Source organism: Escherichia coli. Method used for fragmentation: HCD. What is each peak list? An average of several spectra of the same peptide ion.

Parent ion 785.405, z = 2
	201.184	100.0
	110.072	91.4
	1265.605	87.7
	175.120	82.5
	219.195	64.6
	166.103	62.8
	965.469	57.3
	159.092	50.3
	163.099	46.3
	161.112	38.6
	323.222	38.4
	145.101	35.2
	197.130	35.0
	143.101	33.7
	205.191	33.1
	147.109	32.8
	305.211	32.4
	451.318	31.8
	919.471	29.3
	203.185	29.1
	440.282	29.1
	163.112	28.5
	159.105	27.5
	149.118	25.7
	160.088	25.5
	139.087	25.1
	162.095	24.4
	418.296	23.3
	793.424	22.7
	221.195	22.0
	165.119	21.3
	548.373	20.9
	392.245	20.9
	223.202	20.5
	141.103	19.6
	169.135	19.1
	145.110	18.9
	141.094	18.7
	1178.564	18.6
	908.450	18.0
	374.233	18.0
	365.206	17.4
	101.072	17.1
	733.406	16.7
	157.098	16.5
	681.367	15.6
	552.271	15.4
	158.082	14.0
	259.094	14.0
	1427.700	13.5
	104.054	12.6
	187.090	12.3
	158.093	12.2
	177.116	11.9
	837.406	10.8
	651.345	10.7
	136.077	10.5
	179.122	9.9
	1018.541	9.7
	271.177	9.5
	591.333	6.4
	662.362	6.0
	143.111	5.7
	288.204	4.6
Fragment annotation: {"175.120": "y1", "288.204": "y2", "591.333": "y5", "662.362": "y6", "733.406": "y7", "919.471": "y9", "1018.541": "y10", "1178.564": "y11", "392.245": "b1", "552.271": "b2", "651.345": "b3", "837.406": "b5", "908.450": "b6", "158.093": "y1-NH3", "271.177": "y2-NH3", "104.054": "Imm-M", "305.211": "intact tag"}
Likeliest peptide: (itraq8)-SC(cam)VGEAAATMLR
P(correct): 0.99
Chemical formula: C57[13C]7H112N19[15N]O21S2
Intensity explained: 18%
Backbone bonds with an ion: 8 of 11
Protein: Uncharacterized HTH-type transcriptional regulator YgbI (ygbI, P52598)
Location: 151-162
Organism: Escherichia coli
Residues whose order the peaks leave open: G4-E5, A8-M10